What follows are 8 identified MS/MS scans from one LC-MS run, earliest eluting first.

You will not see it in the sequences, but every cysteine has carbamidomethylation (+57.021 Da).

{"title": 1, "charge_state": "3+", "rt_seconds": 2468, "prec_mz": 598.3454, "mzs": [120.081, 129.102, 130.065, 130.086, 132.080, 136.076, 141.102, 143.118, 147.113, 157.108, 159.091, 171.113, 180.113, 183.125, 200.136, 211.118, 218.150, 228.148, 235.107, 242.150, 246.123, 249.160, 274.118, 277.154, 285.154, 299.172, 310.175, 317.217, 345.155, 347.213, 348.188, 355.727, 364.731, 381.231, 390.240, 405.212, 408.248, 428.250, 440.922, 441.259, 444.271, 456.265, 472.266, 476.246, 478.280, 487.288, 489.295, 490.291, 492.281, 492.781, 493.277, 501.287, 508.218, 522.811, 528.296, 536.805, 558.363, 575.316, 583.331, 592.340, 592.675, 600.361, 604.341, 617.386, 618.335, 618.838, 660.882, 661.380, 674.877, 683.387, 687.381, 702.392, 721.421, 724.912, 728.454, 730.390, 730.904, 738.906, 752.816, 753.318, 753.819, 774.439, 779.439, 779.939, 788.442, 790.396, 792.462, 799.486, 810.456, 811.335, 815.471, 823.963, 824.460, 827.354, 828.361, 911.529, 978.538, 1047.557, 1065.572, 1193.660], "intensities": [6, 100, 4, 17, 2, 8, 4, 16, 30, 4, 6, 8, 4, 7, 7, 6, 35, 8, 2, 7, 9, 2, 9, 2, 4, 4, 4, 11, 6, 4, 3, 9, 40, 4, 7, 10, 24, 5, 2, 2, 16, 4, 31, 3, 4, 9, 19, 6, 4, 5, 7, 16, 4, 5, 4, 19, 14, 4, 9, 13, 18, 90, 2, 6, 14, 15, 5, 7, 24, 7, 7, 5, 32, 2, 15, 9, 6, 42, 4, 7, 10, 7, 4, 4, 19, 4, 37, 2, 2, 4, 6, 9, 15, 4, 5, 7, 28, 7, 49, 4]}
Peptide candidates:
- RAPFKKSWAYLQVAK, 0.99
Modified residues: none; Chemical formula: C86H133N23O19; Organism: Homo sapiens; Precursor neutral mass: 1792.014 Da; Order taken from the database: R1-A2, P3-F4
Fragment matches:
147.113 y1 +K
218.150 y2 +A
317.217 y3 +V
558.363 y5 +LQ
721.421 y6 +Y
792.462 y7 +A
978.538 y8 +W
1065.572 y9 +S
1193.660 y10 +K
661.380 y11^2 +K
228.148 b2 +RA
472.266 b4 +PF
600.361 b5 +K
728.454 b6 +K
364.731 b6^2
408.248 b7^2 +S
501.287 b8^2 +W
536.805 b9^2 +A
618.335 b10^2 +Y
674.877 b11^2 +L
738.906 b12^2 +Q
788.442 b13^2 +V
823.963 b14^2 +A
129.102 y1-H2O
130.086 y1-NH3
428.250 y4-NH3
1047.557 y9-H2O
774.439 y13-H2O^2
810.456 y14-NH3^2
211.118 b2-NH3
583.331 b5-NH3
355.727 b6-H2O^2
492.281 b8-H2O^2
492.781 b8-NH3^2
528.296 b9-NH3^2
730.390 b12-NH3^2
779.439 b13-H2O^2
779.939 b13-NH3^2
444.271 a4
592.340 prec-H2O^3
592.675 prec-NH3^3
143.118 int VA-CO
171.113 int VA
235.107 int AY
242.150 int LQ
246.123 int SW-CO
249.160 int YL-CO
274.118 int SW
277.154 int YL
299.172 int QVA
345.155 int SWA
405.212 int YLQ
508.218 int SWAY
120.081 immonium F
136.076 immonium Y
159.091 immonium W
618.838 b10^2 iso1
824.460 b14^2 iso1

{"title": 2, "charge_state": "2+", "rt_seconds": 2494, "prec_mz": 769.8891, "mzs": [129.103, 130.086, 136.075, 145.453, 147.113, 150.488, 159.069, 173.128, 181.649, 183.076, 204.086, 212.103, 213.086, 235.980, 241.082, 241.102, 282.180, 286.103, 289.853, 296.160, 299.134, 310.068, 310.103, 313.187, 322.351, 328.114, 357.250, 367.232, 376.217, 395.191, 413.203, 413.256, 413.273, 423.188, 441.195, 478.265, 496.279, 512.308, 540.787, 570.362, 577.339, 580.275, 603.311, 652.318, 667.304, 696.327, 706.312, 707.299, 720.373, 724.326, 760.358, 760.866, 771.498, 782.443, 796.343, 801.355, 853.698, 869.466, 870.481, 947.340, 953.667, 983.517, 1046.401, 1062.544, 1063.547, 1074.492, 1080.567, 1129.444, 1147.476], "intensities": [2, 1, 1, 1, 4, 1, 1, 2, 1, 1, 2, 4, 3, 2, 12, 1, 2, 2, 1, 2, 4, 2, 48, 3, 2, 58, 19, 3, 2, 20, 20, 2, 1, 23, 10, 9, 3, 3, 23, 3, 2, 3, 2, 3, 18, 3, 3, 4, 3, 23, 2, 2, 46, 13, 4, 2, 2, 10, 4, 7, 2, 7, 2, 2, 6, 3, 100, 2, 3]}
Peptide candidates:
- (ac)-TDSIPNSPDNVPLK, 0.99
Modified residues: acetylation on the N-terminus; Chemical formula: C66H107N17O25; Organism: Homo sapiens; Precursor neutral mass: 1537.764 Da; Order taken from the database: T1-I4, P8-D9, N10-V11, P12-L13
Fragment matches:
147.113 y1 +K
357.250 y3 +PL
570.362 y5 +NV
782.443 y7 +PD
869.466 y8 +S
983.517 y9 +N
1080.567 y10 +P
540.787 y10^2
129.103 y1-H2O
130.086 y1-NH3
1063.547 y10-NH3
241.082 b2-H2O
328.114 b3-H2O
441.195 b4-H2O
212.103 int PN
213.086 int PD
299.134 int PNS
413.203 int DSIP

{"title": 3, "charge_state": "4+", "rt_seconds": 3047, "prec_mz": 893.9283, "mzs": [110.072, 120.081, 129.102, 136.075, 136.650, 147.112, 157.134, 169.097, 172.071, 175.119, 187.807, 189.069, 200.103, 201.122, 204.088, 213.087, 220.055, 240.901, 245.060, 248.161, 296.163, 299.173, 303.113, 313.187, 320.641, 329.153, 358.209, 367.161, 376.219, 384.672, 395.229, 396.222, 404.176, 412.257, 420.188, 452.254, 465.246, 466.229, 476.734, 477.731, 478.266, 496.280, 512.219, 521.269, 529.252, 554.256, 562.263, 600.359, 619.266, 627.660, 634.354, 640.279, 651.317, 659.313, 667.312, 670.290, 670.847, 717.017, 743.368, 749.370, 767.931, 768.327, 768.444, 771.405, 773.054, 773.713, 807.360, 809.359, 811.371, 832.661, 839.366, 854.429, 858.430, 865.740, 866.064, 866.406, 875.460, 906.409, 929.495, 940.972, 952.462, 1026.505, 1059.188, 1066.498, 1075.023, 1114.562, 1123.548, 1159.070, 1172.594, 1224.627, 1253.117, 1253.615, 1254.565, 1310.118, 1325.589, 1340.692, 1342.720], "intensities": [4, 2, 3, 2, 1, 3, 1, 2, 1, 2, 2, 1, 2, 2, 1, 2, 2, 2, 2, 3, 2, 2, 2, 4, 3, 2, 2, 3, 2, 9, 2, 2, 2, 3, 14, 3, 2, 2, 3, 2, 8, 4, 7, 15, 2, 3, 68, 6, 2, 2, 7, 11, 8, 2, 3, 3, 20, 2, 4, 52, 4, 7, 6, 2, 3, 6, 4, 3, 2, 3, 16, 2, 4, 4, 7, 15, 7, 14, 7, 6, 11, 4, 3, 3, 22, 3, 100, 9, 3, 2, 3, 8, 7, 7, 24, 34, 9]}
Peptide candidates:
- MDPGLQQALNGMAPPGDTAMHVPAGSVASHLGTTSR, 0.90
Modified residues: none; Chemical formula: C149H242N46O50S3; Organism: Homo sapiens; Precursor neutral mass: 3571.684 Da; Order taken from the database: M1-L9, G11-M12, G16-A19, M20-V22, P23-A24, G25-V27, G32-S35
Fragment matches:
175.119 y1 +R
521.269 y5
634.354 y6 +L
771.405 y7 +H
858.430 y8 +S
929.495 y9 +A
465.246 y9^2
1172.594 y12 +GSV
1340.692 y14 +PA
670.847 y14^2
854.429 y17^2 +MHV
1026.505 y21^2
1075.023 y22^2 +P
717.017 y22^3
1123.548 y23^2 +P
749.370 y23^3
1159.070 y24^2 +A
773.054 y24^3
1253.117 y26^2 +GM
1310.118 y27^2 +N
1066.498 y22-NH3^2
1114.562 y23-H2O^2
169.097 int AP
172.071 int NG
189.069 int GM
200.103 int QA
213.087 int DP
299.173 int GLQ
303.113 int NGM
313.187 int QAL
367.161 int PPGD
396.222 int PGLQ
110.072 immonium H
1253.615 y26^2 iso1

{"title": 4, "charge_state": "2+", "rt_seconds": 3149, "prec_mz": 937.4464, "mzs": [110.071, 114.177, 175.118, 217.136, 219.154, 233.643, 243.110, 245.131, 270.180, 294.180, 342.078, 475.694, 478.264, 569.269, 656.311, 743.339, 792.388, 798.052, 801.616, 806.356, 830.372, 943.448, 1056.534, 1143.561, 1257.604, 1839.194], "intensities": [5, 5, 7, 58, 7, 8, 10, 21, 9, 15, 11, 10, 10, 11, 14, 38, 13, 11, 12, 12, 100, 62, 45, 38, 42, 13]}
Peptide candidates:
- MLENQNSLLSSSSGMFK isolated at M+1, 0.90
Modified residues: none; Chemical formula: C78H129N21O28S2; Organism: Homo sapiens; Precursor neutral mass: 1872.878 Da (M+1 peak); Order taken from the database: M1-L2, E3-Q5, S13-M15, F16-K17
Fragment matches:
294.180 y2 +FK
569.269 y5 +SGM
656.311 y6 +S
743.339 y7 +S
830.372 y8 +S
943.448 y9 +L
1056.534 y10 +L
1143.561 y11 +S
1257.604 y12 +N
245.131 b2 +ML
806.356 y15-NH3^2
217.136 a2
243.110 int NQ

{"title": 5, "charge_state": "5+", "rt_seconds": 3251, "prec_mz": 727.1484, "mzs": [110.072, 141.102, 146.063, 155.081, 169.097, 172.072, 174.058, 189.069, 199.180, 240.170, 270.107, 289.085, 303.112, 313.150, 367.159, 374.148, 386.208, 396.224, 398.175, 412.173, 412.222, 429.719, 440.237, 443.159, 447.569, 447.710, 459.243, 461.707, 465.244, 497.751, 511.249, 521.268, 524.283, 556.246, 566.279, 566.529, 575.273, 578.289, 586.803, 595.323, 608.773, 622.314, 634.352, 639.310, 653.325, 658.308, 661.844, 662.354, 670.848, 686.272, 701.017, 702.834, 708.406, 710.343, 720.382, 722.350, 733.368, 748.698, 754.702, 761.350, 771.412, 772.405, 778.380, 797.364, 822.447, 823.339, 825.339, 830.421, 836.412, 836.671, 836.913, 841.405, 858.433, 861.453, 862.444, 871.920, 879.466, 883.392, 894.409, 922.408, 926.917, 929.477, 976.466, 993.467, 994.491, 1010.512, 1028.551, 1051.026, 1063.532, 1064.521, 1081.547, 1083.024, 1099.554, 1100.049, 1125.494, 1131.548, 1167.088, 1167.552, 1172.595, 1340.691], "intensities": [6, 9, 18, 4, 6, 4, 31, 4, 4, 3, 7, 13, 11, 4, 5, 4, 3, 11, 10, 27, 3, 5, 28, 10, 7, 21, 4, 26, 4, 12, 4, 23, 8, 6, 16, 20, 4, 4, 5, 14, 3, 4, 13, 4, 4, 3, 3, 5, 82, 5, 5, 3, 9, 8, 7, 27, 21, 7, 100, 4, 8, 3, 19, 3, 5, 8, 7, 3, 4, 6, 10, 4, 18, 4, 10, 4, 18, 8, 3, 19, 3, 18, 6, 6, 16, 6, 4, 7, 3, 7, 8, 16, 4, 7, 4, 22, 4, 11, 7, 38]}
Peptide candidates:
- (carb)-MDPGLQQALNGMAPPGDTAM(ox)HVPAGSVASHLGTTSR, 0.90
Modified residues: carbamylation on the N-terminus and oxidation on M20; Chemical formula: C150H243N47O52S3; Organism: Homo sapiens; Precursor neutral mass: 3630.706 Da; Order taken from the database: M1-G4, L5-M12, P15-H21, G25-S26, G32-R36
Fragment matches:
521.268 y5
634.352 y6 +L
771.412 y7 +H
386.208 y7^2
858.433 y8 +S
429.719 y8^2
929.477 y9 +A
465.244 y9^2
1028.551 y10 +V
1172.595 y12 +GS
586.803 y12^2
622.314 y13^2 +A
1340.691 y14 +P
670.848 y14^2
447.569 y14^3
720.382 y15^2 +V
1083.024 y22^2
722.350 y22^3
1131.548 y23^2 +P
754.702 y23^3
778.380 y24^3 +A
1063.532 y32^3
841.405 y8-NH3
578.289 y12-NH3^2
661.844 y14-H2O^2
1051.026 y22-CH4SO^2
1099.554 y23-CH4SO^2
141.102 int AP-CO
155.081 int PG
169.097 int AP
172.072 int NG
189.069 int GM
270.107 int DPG
303.112 int NGM
313.150 int PAGS
367.159 int PPGD
374.148 int NGMA
396.224 int PGLQ
412.222 int PAGSV
524.283 int PGLQQ
595.323 int PGLQQA
110.072 immonium H
1100.049 y23-CH4SO^2 iso1

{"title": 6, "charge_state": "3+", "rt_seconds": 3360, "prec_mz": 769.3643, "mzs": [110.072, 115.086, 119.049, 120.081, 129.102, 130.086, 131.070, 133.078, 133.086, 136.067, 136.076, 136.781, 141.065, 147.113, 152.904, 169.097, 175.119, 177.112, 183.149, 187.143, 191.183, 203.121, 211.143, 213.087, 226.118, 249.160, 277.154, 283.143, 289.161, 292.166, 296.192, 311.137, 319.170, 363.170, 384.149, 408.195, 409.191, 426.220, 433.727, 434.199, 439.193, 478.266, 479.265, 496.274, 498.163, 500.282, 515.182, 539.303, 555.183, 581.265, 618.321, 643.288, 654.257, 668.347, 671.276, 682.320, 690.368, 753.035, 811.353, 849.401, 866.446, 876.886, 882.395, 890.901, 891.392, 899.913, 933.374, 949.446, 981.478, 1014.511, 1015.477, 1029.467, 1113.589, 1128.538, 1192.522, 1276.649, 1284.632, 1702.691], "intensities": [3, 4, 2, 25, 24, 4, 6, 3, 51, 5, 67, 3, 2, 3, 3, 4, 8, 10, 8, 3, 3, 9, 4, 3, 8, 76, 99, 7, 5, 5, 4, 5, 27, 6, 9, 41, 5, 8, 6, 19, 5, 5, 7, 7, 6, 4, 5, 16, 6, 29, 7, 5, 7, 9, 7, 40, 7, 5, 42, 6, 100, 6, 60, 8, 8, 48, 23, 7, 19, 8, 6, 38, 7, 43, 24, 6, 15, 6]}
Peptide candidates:
- YKTPQPIGEVYFAETFDSGR isolated at M+1, 0.90
Modified residues: none; Chemical formula: C106H153N25O33; Organism: Homo sapiens; Precursor neutral mass: 2305.071 Da (M+1 peak); Order taken from the database: Y1-K2, T3-Q5, P6-E9, S18-G19
Fragment matches:
175.119 y1 +R
319.170 y3 +SG
434.199 y4 +D
581.265 y5 +F
682.320 y6 +T
811.353 y7 +E
882.395 y8 +A
1029.467 y9 +F
1192.522 y10 +Y
292.166 b2 +YK
618.321 b5 +TPQ
1014.511 b9
1113.589 b10 +V
1276.649 b11 +Y
899.913 y16-NH3^2
496.274 int PIGEV
120.081 immonium F
136.076 immonium Y

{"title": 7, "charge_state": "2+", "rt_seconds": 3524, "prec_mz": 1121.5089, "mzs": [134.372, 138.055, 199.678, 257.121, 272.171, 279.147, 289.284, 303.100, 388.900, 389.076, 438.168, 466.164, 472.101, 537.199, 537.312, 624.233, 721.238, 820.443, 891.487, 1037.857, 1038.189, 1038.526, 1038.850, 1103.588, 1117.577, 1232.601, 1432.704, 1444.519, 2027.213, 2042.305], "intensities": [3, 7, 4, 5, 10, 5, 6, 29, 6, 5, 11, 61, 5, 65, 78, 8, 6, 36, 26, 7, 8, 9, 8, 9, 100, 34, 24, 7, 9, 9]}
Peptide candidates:
- (ac)-MEYASDASLDPEAPWPPAPR, 0.99
Modified residues: acetylation on the N-terminus; Chemical formula: C100H144N24O33S; Organism: Homo sapiens; Precursor neutral mass: 2241.003 Da; Order taken from the database: M1-E2, D6-A7, S8-L9, P11-E12, P14-W15, P16-A18, P19-R20
Fragment matches:
272.171 y2 +PR
537.312 y5 +PPA
820.443 y7 +PW
891.487 y8 +A
1117.577 y10 +PE
1232.601 y11 +D
1432.704 y13 +SL
303.100 b2 +(ac)-ME
466.164 b3 +Y
537.199 b4 +A
624.233 b5 +S
438.168 a3

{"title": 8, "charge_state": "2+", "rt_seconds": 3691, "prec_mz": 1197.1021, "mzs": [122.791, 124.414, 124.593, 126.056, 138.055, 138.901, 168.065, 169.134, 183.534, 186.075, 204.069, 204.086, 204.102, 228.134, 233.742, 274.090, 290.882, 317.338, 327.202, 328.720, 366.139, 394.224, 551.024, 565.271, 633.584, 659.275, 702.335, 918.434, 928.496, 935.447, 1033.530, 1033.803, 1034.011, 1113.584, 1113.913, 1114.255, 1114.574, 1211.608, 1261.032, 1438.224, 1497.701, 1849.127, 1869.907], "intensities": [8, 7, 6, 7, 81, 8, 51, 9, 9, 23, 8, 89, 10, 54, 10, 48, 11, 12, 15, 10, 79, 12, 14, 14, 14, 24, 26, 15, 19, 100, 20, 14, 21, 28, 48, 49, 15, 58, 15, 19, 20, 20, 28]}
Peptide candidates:
- INVPVPQFGGGDPADIIHDFQR isolated at M+1, 0.90
Modified residues: none; Chemical formula: C108H162N30O32; Organism: Homo sapiens; Precursor neutral mass: 2392.190 Da (M+1 peak); Order taken from the database: I1-N2, P4-V5, P6-F8, G9-D12, A14-D15, D19-R22
Fragment matches:
565.271 y4
702.335 y5 +H
928.496 y7 +II
1114.574 y9 +AD
1211.608 y10 +P
1497.701 y14
1869.907 y17 +PQF
935.447 y17^2
228.134 b2 +IN
327.202 b3 +V

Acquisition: The material is from Homo sapiens. Protease: trypsin. Fragmentation technique: HCD.